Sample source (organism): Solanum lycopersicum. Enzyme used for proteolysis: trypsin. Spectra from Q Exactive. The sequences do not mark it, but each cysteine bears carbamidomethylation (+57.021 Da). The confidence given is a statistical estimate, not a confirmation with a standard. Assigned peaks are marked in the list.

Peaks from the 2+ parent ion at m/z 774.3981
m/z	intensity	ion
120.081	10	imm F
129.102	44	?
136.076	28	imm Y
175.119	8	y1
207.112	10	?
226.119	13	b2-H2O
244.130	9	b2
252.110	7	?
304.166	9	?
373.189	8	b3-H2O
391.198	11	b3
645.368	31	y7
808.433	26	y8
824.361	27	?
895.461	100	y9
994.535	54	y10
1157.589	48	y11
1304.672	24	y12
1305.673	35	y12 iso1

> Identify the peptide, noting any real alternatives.
DKFYVSYGGAALTR, probability 0.99

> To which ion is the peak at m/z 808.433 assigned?
What appears at m/z 808.433 is y8, namely the last 8 residues (YGGAALTR), charge 1+.

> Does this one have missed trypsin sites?
1, C-terminal to K2.

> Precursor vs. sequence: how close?
Calculated m/z 774.3963 implies an error of +2.4 ppm.

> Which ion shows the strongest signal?
The peak at m/z 895.461 is y9: the last 9 residues (SYGGAALTR), charge 1+.